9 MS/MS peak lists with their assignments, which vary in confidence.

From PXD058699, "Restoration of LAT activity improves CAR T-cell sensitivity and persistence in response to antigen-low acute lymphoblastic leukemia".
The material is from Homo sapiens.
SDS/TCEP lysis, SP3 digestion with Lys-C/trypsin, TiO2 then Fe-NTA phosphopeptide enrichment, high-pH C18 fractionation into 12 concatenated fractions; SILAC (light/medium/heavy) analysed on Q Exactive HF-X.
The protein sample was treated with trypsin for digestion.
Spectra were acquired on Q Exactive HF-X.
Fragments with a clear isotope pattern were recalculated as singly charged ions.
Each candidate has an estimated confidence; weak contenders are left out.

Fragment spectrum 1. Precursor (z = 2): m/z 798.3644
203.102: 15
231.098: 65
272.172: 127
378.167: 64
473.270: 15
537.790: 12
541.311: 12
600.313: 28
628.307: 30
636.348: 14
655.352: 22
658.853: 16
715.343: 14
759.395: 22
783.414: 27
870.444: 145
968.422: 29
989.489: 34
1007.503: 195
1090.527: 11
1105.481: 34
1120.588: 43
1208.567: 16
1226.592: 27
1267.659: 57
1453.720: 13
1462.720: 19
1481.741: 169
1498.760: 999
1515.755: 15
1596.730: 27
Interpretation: TEFLHSQNSLS[Phospho]PR, 85%; or TEFLHSQNS[Phospho]LSPR, 10%
The site of the modification is ambiguous.
Molecular formula: C65H103N20O25P; Matched intensity: 40%; Bond coverage: 6 of 12; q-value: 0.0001; Measured neutral mass: 1594.714 Da
Annotation for the first candidate:
203.102: 15 a2+
231.098: 65 b2+
272.172: 127 y2+
378.167: 64 b3+
473.270: 15 ?
537.790: 12 ?
541.311: 12 y5-H3PO4+
600.313: 28 a5+
628.307: 30 b5+
636.348: 14 ?
655.352: 22 y6-H3PO4+
658.853: 16 ?
715.343: 14 b6+
759.395: 22 ?
783.414: 27 y7-H3PO4+
870.444: 145 y8-H3PO4+
968.422: 29 y8+
989.489: 34 ?
1007.503: 195 y9-H3PO4+
1090.527: 11 ?
1105.481: 34 y9+
1120.588: 43 y10-H3PO4+
1208.567: 16 ?
1226.592: 27 b11-H3PO4+
1267.659: 57 y11-H3PO4+
1453.720: 13 ?
1462.720: 19 ?
1481.741: 169 ?
1498.760: 999 ?
1515.755: 15 ?
1596.730: 27 ?

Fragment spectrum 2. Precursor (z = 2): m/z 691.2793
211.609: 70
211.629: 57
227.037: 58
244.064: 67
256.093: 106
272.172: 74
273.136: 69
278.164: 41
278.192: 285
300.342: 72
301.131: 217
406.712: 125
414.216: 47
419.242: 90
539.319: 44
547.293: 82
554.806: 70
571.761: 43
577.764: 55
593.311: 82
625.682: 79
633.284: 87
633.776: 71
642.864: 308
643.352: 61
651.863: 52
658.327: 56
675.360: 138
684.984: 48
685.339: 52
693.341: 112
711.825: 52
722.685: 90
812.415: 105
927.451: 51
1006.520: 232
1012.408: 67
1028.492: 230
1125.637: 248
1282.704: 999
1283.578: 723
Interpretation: S[Phospho]GETDHQQFPR, 99%
Molecular formula: C54H81N18O23P; Matched intensity: 20%; Bond coverage: 7 of 10; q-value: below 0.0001; Measured neutral mass: 1380.544 Da
Annotation:
211.609: 70 ?
211.629: 57 ?
227.037: 58 ?
244.064: 67 ?
256.093: 106 b3-H3PO4+
272.172: 74 y2+
273.136: 69 ?
278.164: 41 ?
278.192: 285 ?
300.342: 72 ?
301.131: 217 ?
406.712: 125 y6++
414.216: 47 ?
419.242: 90 y3+
539.319: 44 ?
547.293: 82 y4+
554.806: 70 ?
571.761: 43 ?
577.764: 55 ?
593.311: 82 ?
625.682: 79 ?
633.284: 87 ?
633.776: 71 ?
642.864: 308 ?
643.352: 61 ?
651.863: 52 ?
658.327: 56 y5-NH3+
675.360: 138 y5+
684.984: 48 ?
685.339: 52 ?
693.341: 112 ?
711.825: 52 ?
722.685: 90 ?
812.415: 105 y6+
927.451: 51 y7+
1006.520: 232 ?
1012.408: 67 b9-H3PO4+
1028.492: 230 y8+
1125.637: 248 ?
1282.704: 999 ?
1283.578: 723 ?

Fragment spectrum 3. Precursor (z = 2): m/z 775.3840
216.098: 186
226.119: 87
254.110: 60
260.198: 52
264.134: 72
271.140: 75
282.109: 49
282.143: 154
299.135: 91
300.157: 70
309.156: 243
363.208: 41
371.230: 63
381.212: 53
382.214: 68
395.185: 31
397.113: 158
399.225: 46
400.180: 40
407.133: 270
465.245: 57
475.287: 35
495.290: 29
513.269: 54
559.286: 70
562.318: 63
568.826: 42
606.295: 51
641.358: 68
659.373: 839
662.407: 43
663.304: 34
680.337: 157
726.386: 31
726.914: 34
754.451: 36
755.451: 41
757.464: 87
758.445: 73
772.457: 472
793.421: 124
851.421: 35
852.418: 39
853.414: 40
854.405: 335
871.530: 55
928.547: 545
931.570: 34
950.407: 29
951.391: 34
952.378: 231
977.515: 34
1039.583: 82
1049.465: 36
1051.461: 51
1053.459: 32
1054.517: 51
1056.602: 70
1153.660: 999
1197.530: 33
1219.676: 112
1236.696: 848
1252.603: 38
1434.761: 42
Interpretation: TNT[Phospho]PQGVLPSSQLK, 98%
Molecular formula: C63H109N18O25P; Matched intensity: 67%; Bond coverage: 10 of 13; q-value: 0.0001; Measured neutral mass: 1548.753 Da
Annotation:
216.098: 186 b2+
226.119: 87 internal PQ
254.110: 60 ?
260.198: 52 y2+
264.134: 72 ?
271.140: 75 ?
282.109: 49 ?
282.143: 154 ?
299.135: 91 b3-H3PO4+
300.157: 70 ?
309.156: 243 ?
363.208: 41 ?
371.230: 63 y3-NH3+
381.212: 53 ?
382.214: 68 ?
395.185: 31 ?
397.113: 158 b3+
399.225: 46 ?
400.180: 40 internal PSSQ
407.133: 270 internal T[Phospho]PQ
465.245: 57 ?
475.287: 35 y4+
495.290: 29 internal PQGVL
513.269: 54 internal PSSQL
559.286: 70 ?
562.318: 63 y5+
568.826: 42 y11-NH3++
606.295: 51 ?
641.358: 68 y6-H2O+
659.373: 839 y6+
662.407: 43 ?
663.304: 34 ?
680.337: 157 b7-H3PO4+
726.386: 31 ?
726.914: 34 ?
754.451: 36 y7-H2O+
755.451: 41 ?
757.464: 87 ?
758.445: 73 ?
772.457: 472 y7+
793.421: 124 b8-H3PO4+
851.421: 35 ?
852.418: 39 ?
853.414: 40 ?
854.405: 335 ?
871.530: 55 y8+
928.547: 545 y9+
931.570: 34 ?
950.407: 29 ?
951.391: 34 ?
952.378: 231 ?
977.515: 34 b10-H3PO4+
1039.583: 82 y10-NH3+
1049.465: 36 ?
1051.461: 51 ?
1053.459: 32 ?
1054.517: 51 ?
1056.602: 70 y10+
1153.660: 999 y11+
1197.530: 33 ?
1219.676: 112 ?
1236.696: 848 y12-H3PO4+
1252.603: 38 ?
1434.761: 42 ?

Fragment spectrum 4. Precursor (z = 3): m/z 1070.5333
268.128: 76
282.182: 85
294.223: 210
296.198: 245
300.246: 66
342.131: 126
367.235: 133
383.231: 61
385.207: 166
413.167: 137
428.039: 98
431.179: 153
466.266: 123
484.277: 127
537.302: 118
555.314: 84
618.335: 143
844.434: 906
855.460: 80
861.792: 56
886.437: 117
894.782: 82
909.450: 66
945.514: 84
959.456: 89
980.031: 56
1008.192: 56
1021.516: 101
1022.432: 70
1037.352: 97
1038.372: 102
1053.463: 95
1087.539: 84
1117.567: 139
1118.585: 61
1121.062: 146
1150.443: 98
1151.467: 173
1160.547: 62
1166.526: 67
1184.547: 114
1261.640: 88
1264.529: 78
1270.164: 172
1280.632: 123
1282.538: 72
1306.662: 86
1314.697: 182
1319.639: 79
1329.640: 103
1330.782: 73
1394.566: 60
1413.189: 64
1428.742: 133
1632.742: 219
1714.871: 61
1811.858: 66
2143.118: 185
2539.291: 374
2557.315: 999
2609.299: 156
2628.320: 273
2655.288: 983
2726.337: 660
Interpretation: TSPVVAPTSEPSS[Phospho]PLHTQLLKDPEPAFQR, 85%
Molecular formula: C139H222N37O48P; Matched intensity: 59%; Bond coverage: 9 of 28; Measured neutral mass: 3208.578 Da
Annotation:
268.128: 76 b3-H2O+
282.182: 85 ?
294.223: 210 ?
296.198: 245 internal PVV
300.246: 66 ?
342.131: 126 internal DPE
367.235: 133 internal PVVA
383.231: 61 internal SPVV
385.207: 166 b4+
413.167: 137 ?
428.039: 98 ?
431.179: 153 ?
466.266: 123 b5-H2O+
484.277: 127 b5+
537.302: 118 b6-H2O+
555.314: 84 b6+
618.335: 143 y5+
844.434: 906 y7+
855.460: 80 ?
861.792: 56 ?
886.437: 117 ?
894.782: 82 ?
909.450: 66 ?
945.514: 84 y16++
959.456: 89 y8+
980.031: 56 y17-H3PO4++
1008.192: 56 ?
1021.516: 101 ?
1022.432: 70 ?
1037.352: 97 ?
1038.372: 102 ?
1053.463: 95 ?
1087.539: 84 y9+
1117.567: 139 b21-NH3++
1118.585: 61 ?
1121.062: 146 y19++
1150.443: 98 ?
1151.467: 173 ?
1160.547: 62 ?
1166.526: 67 ?
1184.547: 114 ?
1261.640: 88 ?
1264.529: 78 ?
1270.164: 172 ?
1280.632: 123 ?
1282.538: 72 ?
1306.662: 86 ?
1314.697: 182 ?
1319.639: 79 b14-H3PO4+
1329.640: 103 ?
1330.782: 73 ?
1394.566: 60 ?
1413.189: 64 y25++
1428.742: 133 ?
1632.742: 219 ?
1714.871: 61 ?
1811.858: 66 ?
2143.118: 185 y19-H3PO4+
2539.291: 374 ?
2557.315: 999 y23-H3PO4+
2609.299: 156 ?
2628.320: 273 y24-H3PO4+
2655.288: 983 y23+
2726.337: 660 y24+

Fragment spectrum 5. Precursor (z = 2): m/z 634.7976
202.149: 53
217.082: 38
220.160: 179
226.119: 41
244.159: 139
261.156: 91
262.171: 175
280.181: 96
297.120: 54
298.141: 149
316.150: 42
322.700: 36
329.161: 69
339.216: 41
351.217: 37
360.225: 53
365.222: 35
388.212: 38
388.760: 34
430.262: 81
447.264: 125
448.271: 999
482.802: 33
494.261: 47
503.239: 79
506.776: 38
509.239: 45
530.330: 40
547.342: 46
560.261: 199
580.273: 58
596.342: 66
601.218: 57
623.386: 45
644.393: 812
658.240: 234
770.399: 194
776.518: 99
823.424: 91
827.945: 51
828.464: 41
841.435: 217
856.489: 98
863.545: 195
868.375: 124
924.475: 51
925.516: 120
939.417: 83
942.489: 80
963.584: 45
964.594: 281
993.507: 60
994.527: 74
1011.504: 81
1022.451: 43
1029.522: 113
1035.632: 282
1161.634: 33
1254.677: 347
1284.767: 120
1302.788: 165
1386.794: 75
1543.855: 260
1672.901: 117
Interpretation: TGSS[Phospho]PTQGIVNK, 85%
Molecular formula: C49H86N15O22P; Matched intensity: 7%; Bond coverage: 4 of 11; Measured neutral mass: 1267.581 Da
Annotation:
202.149: 53 ?
217.082: 38 ?
220.160: 179 ?
226.119: 41 ?
244.159: 139 ?
261.156: 91 y2+
262.171: 175 ?
280.181: 96 ?
297.120: 54 ?
298.141: 149 ?
316.150: 42 ?
322.700: 36 ?
329.161: 69 ?
339.216: 41 ?
351.217: 37 ?
360.225: 53 y3+
365.222: 35 ?
388.212: 38 ?
388.760: 34 ?
430.262: 81 ?
447.264: 125 ?
448.271: 999 ?
482.802: 33 ?
494.261: 47 ?
503.239: 79 y9-H2O++
506.776: 38 y10-H3PO4++
509.239: 45 ?
530.330: 40 y5+
547.342: 46 ?
560.261: 199 ?
580.273: 58 ?
596.342: 66 ?
601.218: 57 ?
623.386: 45 ?
644.393: 812 ?
658.240: 234 ?
770.399: 194 ?
776.518: 99 ?
823.424: 91 ?
827.945: 51 ?
828.464: 41 ?
841.435: 217 ?
856.489: 98 y8+
863.545: 195 ?
868.375: 124 ?
924.475: 51 ?
925.516: 120 y9-H3PO4+
939.417: 83 ?
942.489: 80 ?
963.584: 45 ?
964.594: 281 ?
993.507: 60 ?
994.527: 74 ?
1011.504: 81 ?
1022.451: 43 ?
1029.522: 113 ?
1035.632: 282 ?
1161.634: 33 ?
1254.677: 347 ?
1284.767: 120 ?
1302.788: 165 ?
1386.794: 75 ?
1543.855: 260 ?
1672.901: 117 ?

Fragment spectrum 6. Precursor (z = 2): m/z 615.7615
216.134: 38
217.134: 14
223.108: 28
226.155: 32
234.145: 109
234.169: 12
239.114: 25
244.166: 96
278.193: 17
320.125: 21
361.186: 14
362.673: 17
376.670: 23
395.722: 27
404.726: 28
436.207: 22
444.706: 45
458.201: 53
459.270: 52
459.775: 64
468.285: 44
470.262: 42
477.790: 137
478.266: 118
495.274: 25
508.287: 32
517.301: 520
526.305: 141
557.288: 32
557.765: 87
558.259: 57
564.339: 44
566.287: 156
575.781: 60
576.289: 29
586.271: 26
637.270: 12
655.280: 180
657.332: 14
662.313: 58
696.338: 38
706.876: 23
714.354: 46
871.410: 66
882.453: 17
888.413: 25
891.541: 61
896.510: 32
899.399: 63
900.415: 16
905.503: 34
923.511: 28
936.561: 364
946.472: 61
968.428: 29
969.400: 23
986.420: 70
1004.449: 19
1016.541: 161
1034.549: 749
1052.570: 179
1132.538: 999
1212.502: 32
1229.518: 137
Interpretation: ADRDQS[Phospho]PFSK, 90%
Molecular formula: C48H76N15O21P; Matched intensity: 12%; Bond coverage: 3 of 9; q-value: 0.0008; Measured neutral mass: 1229.508 Da
Annotation:
216.134: 38 y2-H2O+
217.134: 14 ?
223.108: 28 ?
226.155: 32 ?
234.145: 109 y2+
234.169: 12 ?
239.114: 25 ?
244.166: 96 ?
278.193: 17 ?
320.125: 21 ?
361.186: 14 ?
362.673: 17 ?
376.670: 23 b7-H3PO4++
395.722: 27 ?
404.726: 28 ?
436.207: 22 ?
444.706: 45 ?
458.201: 53 b4+
459.270: 52 ?
459.775: 64 ?
468.285: 44 ?
470.262: 42 ?
477.790: 137 ?
478.266: 118 y4+
495.274: 25 ?
508.287: 32 ?
517.301: 520 ?
526.305: 141 ?
557.288: 32 ?
557.765: 87 ?
558.259: 57 ?
564.339: 44 ?
566.287: 156 ?
575.781: 60 ?
576.289: 29 ?
586.271: 26 ?
637.270: 12 ?
655.280: 180 b6-H3PO4+
657.332: 14 ?
662.313: 58 ?
696.338: 38 ?
706.876: 23 ?
714.354: 46 ?
871.410: 66 ?
882.453: 17 ?
888.413: 25 ?
891.541: 61 ?
896.510: 32 ?
899.399: 63 b8-H3PO4+
900.415: 16 ?
905.503: 34 ?
923.511: 28 ?
936.561: 364 ?
946.472: 61 y8-H3PO4+
968.428: 29 ?
969.400: 23 ?
986.420: 70 b9-H3PO4+
1004.449: 19 ?
1016.541: 161 ?
1034.549: 749 ?
1052.570: 179 ?
1132.538: 999 ?
1212.502: 32 ?
1229.518: 137 ?

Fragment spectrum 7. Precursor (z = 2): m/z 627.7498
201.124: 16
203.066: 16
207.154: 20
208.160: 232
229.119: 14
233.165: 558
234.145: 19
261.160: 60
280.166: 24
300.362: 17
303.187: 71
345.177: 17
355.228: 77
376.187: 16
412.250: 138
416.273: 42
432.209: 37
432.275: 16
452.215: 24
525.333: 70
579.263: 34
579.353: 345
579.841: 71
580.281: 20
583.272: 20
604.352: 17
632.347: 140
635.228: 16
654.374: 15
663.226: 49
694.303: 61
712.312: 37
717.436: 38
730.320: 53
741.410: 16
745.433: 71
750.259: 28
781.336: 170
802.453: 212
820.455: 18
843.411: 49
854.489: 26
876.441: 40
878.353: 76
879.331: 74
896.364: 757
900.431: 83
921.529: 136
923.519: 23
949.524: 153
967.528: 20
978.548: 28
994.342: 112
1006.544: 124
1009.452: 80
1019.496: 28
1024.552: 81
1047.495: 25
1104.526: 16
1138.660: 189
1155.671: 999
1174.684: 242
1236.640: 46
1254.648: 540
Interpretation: FIDS[Phospho]DFSESK, 65%; or FIDSDFS[Phospho]ESK, 30%
The site of the modification is ambiguous.
Measured neutral mass: 1253.485 Da
Annotation for the first candidate:
201.124: 16 ?
203.066: 16 ?
207.154: 20 ?
208.160: 232 ?
229.119: 14 ?
233.165: 558 a2+
234.145: 19 y2+
261.160: 60 b2+
280.166: 24 ?
300.362: 17 ?
303.187: 71 ?
345.177: 17 y3-H2O+
355.228: 77 ?
376.187: 16 b3+
412.250: 138 ?
416.273: 42 ?
432.209: 37 y4-H2O+
432.275: 16 ?
452.215: 24 ?
525.333: 70 ?
579.263: 34 ?
579.353: 345 ?
579.841: 71 ?
580.281: 20 ?
583.272: 20 ?
604.352: 17 ?
632.347: 140 ?
635.228: 16 ?
654.374: 15 ?
663.226: 49 ?
694.303: 61 y6-H2O+
712.312: 37 y6+
717.436: 38 ?
730.320: 53 ?
741.410: 16 ?
745.433: 71 ?
750.259: 28 ?
781.336: 170 y7-H3PO4+
802.453: 212 ?
820.455: 18 ?
843.411: 49 ?
854.489: 26 ?
876.441: 40 ?
878.353: 76 ?
879.331: 74 ?
896.364: 757 y8-H3PO4+
900.431: 83 ?
921.529: 136 ?
923.519: 23 ?
949.524: 153 ?
967.528: 20 ?
978.548: 28 ?
994.342: 112 y8+
1006.544: 124 ?
1009.452: 80 y9-H3PO4+
1019.496: 28 ?
1024.552: 81 ?
1047.495: 25 ?
1104.526: 16 ?
1138.660: 189 ?
1155.671: 999 ?
1174.684: 242 ?
1236.640: 46 ?
1254.648: 540 ?

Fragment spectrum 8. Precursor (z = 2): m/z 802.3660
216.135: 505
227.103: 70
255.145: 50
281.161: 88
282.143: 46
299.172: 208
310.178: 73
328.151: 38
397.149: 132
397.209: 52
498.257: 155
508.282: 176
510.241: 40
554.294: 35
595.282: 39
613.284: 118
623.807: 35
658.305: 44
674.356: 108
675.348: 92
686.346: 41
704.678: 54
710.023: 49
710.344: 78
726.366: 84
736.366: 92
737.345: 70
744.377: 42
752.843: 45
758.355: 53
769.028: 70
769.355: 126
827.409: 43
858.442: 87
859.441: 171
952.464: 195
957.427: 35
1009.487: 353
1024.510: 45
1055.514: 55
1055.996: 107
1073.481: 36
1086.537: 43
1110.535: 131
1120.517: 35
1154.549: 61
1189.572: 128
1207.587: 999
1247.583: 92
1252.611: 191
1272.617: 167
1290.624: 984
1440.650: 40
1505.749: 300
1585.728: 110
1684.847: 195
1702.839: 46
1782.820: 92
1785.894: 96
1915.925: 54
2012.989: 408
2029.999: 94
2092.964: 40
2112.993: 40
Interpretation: SKT[Phospho]PTGPELDTSYK, 98%
Molecular formula: C66H107N16O28P; Matched intensity: 50%; Bond coverage: 10 of 13; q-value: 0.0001; Measured neutral mass: 1602.717 Da
Annotation:
216.135: 505 b2+
227.103: 70 internal PE
255.145: 50 ?
281.161: 88 ?
282.143: 46 ?
299.172: 208 b3-H3PO4+
310.178: 73 y2+
328.151: 38 ?
397.149: 132 b3+
397.209: 52 y3+
498.257: 155 y4+
508.282: 176 ?
510.241: 40 ?
554.294: 35 b6-H3PO4+
595.282: 39 ?
613.284: 118 y5+
623.807: 35 ?
658.305: 44 ?
674.356: 108 ?
675.348: 92 ?
686.346: 41 ?
704.678: 54 ?
710.023: 49 ?
710.344: 78 ?
726.366: 84 y6+
736.366: 92 ?
737.345: 70 ?
744.377: 42 ?
752.843: 45 ?
758.355: 53 ?
769.028: 70 ?
769.355: 126 ?
827.409: 43 ?
858.442: 87 ?
859.441: 171 ?
952.464: 195 y8+
957.427: 35 ?
1009.487: 353 y9+
1024.510: 45 ?
1055.514: 55 ?
1055.996: 107 ?
1073.481: 36 ?
1086.537: 43 ?
1110.535: 131 y10+
1120.517: 35 ?
1154.549: 61 ?
1189.572: 128 y11-H2O+
1207.587: 999 y11+
1247.583: 92 ?
1252.611: 191 ?
1272.617: 167 ?
1290.624: 984 y12-H3PO4+
1440.650: 40 ?
1505.749: 300 ?
1585.728: 110 ?
1684.847: 195 ?
1702.839: 46 ?
1782.820: 92 ?
1785.894: 96 ?
1915.925: 54 ?
2012.989: 408 ?
2029.999: 94 ?
2092.964: 40 ?
2112.993: 40 ?

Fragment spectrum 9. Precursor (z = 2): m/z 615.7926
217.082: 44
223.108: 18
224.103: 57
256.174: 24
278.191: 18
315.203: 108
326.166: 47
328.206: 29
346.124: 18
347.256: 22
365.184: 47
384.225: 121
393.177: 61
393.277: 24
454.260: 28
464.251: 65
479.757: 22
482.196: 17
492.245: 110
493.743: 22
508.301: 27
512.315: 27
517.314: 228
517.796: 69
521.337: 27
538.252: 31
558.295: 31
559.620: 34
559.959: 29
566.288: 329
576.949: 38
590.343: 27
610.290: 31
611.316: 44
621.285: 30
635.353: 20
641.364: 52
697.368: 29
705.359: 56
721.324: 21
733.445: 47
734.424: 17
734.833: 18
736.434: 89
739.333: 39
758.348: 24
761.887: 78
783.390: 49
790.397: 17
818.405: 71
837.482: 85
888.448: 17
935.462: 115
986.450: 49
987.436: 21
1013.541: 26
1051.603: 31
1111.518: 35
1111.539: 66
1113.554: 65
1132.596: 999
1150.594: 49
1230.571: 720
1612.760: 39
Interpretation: ESKQEHKDVM, 90%
Molecular formula: C50H83N15O19S; Matched intensity: 20%; Bond coverage: 3 of 9; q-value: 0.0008; Measured neutral mass: 1229.571 Da
Annotation:
217.082: 44 b2+
223.108: 18 ?
224.103: 57 ?
256.174: 24 ?
278.191: 18 ?
315.203: 108 ?
326.166: 47 ?
328.206: 29 ?
346.124: 18 ?
347.256: 22 ?
365.184: 47 ?
384.225: 121 ?
393.177: 61 ?
393.277: 24 ?
454.260: 28 ?
464.251: 65 ?
479.757: 22 ?
482.196: 17 ?
492.245: 110 y4+
493.743: 22 ?
508.301: 27 ?
512.315: 27 ?
517.314: 228 ?
517.796: 69 ?
521.337: 27 ?
538.252: 31 ?
558.295: 31 ?
559.620: 34 ?
559.959: 29 ?
566.288: 329 ?
576.949: 38 ?
590.343: 27 ?
610.290: 31 ?
611.316: 44 ?
621.285: 30 ?
635.353: 20 ?
641.364: 52 ?
697.368: 29 ?
705.359: 56 ?
721.324: 21 b6-H2O+
733.445: 47 ?
734.424: 17 ?
734.833: 18 ?
736.434: 89 ?
739.333: 39 b6+
758.348: 24 y6+
761.887: 78 ?
783.390: 49 ?
790.397: 17 ?
818.405: 71 ?
837.482: 85 ?
888.448: 17 ?
935.462: 115 ?
986.450: 49 ?
987.436: 21 ?
1013.541: 26 ?
1051.603: 31 ?
1111.518: 35 ?
1111.539: 66 ?
1113.554: 65 ?
1132.596: 999 ?
1150.594: 49 ?
1230.571: 720 parent+
1612.760: 39 ?